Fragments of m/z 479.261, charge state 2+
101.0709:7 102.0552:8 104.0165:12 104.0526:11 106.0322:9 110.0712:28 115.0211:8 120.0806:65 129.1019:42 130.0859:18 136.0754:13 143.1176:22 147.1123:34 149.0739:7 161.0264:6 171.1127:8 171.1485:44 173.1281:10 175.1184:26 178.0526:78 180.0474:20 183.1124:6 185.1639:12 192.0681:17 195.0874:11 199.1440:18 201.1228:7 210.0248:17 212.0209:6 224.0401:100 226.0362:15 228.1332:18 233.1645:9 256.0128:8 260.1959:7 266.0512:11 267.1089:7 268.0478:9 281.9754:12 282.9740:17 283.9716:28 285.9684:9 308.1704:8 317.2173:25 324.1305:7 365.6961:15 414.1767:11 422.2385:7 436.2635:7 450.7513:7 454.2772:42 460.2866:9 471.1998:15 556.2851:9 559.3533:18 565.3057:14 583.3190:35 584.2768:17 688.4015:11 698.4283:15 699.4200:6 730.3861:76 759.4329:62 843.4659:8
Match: GGLFEHGLK, probability 0.99
Modifications: none; Formula: C44H68N12O12; Monoisotopic mass: 956.5080 Da; Share of listed intensity explained: 40%; Neutral mass: 956.507 Da; Stretches of unproven order: none
Fragment assignments: imm E at 102.0552 | imm H at 110.0712 | imm F at 120.0806 | y1-H2O+ at 129.1019 | y1-NH3+ at 130.0859 | y1+ at 147.1123 | b3+ at 228.1332 | y2+ at 260.1959 | HGL internal at 308.1704 | y3+ at 317.2173 | EHG internal at 324.1305 | y6++ at 365.6961 | FEH internal at 414.1767 | y7++ at 422.2385 | y4-H2O+ at 436.2635 | y8++ at 450.7513 | y4+ at 454.2772 | FEHG internal at 471.1998 | y5-H2O+ at 565.3057 | y5+ at 583.3190 | y6+ at 730.3861 | y7+ at 843.4659

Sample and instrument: The sample was digested using trypsin. Instrument: Q Exactive HF.